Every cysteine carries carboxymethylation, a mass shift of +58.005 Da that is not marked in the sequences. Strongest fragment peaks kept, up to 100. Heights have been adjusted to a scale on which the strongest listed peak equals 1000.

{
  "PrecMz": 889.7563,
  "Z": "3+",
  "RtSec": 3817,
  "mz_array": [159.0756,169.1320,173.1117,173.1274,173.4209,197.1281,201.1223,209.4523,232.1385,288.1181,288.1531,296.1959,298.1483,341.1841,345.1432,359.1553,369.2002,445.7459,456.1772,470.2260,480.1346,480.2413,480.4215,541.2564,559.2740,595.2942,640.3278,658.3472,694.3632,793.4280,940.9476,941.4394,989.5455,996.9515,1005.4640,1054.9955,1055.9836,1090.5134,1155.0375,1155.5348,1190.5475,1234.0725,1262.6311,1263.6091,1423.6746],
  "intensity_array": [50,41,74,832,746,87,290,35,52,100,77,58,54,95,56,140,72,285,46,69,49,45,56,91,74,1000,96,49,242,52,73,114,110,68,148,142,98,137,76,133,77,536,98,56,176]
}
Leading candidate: TVSAEAVESQELCGSEVPVVPEHGR [confident, 99%]
Modified residues: only the fixed ones | Monoisotopic mass: 2666.2494 Da | Mass error: -0.9 ppm | Cleavages seen: 16 of 24 | Source protein: Alpha-2-macroglobulin (A2M, Q7SIH1) | Species: Bos taurus | Precursor neutral mass: 2666.247 Da | Order not fixed by the main ion series: T1-V2, S9-L12, G14-E16, P21-E22, G24-R25
Fragment assignments: [(159.0756, "SA internal"), (169.1320, "VP-CO internal"), (173.1274, "a2"), (197.1281, "VP internal"), (201.1223, "b2"), (232.1385, "y2"), (288.1181, "SAE internal"), (288.1531, "b3"), (296.1959, "VPV internal"), (298.1483, "y5²⁺"), (341.1841, "b4-H2O"), (359.1553, "SAEA internal"), (369.2002, "y3"), (445.7459, "y8²⁺"), (470.2260, "b5-H2O"), (541.2564, "b6-H2O"), (559.2740, "b6"), (595.2942, "y5"), (640.3278, "b7-H2O"), (658.3472, "b7"), (694.3632, "y6"), (793.4280, "y7"), (940.9476, "y17²⁺"), (989.5455, "y9"), (996.9515, "y18-NH3²⁺"), (1005.4640, "y18²⁺"), (1054.9955, "y19²⁺"), (1090.5134, "y20²⁺"), (1155.0375, "y21²⁺"), (1155.5348, "y21²⁺ 13C"), (1190.5475, "y22²⁺"), (1234.0725, "y23²⁺"), (1262.6311, "y12"), (1423.6746, "y13")]

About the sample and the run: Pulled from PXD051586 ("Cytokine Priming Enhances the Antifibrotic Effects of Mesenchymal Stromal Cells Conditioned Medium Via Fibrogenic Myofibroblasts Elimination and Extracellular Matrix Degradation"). The sample originates from Homo sapiens. Conditioned medium concentrated on 3 kDa filters, protein quantified by Bradford, trypsin digestion; label-free LC-MS/MS on Ultimate 3000 HPLC with Orbitrap Fusion; Mascot search against human SwissProt. Sample conditions: strain: adipose-derived mesenchymal stromal cells; material: conditioned medium; treatment: none (resting); extract: proteins retained on 3 kDa filter. Proteolysis: trypsin. Data acquired on Orbitrap Fusion.